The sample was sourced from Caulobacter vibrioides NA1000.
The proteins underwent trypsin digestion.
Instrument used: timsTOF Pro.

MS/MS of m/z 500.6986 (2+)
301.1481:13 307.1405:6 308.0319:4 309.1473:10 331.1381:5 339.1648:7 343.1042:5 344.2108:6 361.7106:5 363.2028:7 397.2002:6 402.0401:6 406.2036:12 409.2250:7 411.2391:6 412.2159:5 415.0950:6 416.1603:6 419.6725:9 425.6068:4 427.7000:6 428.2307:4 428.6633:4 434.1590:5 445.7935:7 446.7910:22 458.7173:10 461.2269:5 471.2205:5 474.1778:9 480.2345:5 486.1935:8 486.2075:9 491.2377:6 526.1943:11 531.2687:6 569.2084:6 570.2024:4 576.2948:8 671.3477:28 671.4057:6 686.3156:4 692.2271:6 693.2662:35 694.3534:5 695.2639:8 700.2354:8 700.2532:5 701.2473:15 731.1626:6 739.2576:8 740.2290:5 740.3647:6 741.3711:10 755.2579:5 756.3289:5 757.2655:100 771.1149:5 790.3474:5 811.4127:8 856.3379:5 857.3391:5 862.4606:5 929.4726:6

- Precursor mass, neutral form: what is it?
  First m/z − 1.00728, then × 2: 999.383 Da.

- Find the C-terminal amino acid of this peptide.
  Lysine, K.

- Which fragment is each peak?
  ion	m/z
y(2)	307.14
y(4)	569.21
y(5)	700.25
y(6)	757.27
y(7)	856.34
y(7)(2+)	428.66
b(4)	301.15
y(6)-CH4SO	693.27
y(6)-H2O	739.26
y(6)-NH3	740.23
y(7)-H2O(2+)	419.67
y(7)+i	857.34

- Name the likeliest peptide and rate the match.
  SGVGMM[Oxidation]DC[Carbamidomethyl]K
ID confidence: probable, 90%
Runners-up: SGVGM[Oxidation]MDC[Carbamidomethyl]K - unlikely, 5%
The peaks do not settle the modification site.

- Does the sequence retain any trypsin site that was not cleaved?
  Zero.

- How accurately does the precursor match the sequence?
  By calculation the m/z is 500.6985, which means an error of +0.3 ppm.

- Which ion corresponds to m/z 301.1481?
  m/z 301.1481 corresponds to b(4), i.e. the first 4 residues (SGVG), charge 1+.